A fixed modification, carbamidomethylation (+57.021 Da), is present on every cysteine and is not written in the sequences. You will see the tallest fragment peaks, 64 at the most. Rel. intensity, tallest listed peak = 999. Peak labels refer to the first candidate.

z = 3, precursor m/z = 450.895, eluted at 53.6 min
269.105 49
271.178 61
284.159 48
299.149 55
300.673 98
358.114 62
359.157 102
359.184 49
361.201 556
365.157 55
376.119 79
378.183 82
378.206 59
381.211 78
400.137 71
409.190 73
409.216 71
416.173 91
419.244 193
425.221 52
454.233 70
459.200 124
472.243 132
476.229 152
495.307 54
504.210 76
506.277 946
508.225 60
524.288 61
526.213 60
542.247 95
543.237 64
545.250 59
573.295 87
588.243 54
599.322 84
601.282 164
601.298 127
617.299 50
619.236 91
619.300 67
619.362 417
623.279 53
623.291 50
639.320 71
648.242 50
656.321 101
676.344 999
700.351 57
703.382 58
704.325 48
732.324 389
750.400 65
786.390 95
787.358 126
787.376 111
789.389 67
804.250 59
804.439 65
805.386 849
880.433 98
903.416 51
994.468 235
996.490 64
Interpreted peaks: y3 +MIR 419.244, y4 +S 506.277, y5 +L 619.362, y6 +M 750.400, y8 +DE 994.468, y10(2+) +DK 619.300, b4 472.243, b5 +E 601.282, b6 +M 732.324, y2-NH3 271.178, b4-H2O 454.233, a6 704.325, DKD internal 359.157, DEM internal 376.119, KDEM internal 504.210
Call: LDKDEMLSMIR
Match probability: 0.99
Calculated mass: 1349.6683 Da
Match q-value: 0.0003
Precursor neutral mass: 1349.663 Da

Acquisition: The sample under study is from Adineta vaga. Experimental condition: material: whole animal soluble protein extract. Protease for the digest: trypsin. The data come from timsTOF Pro.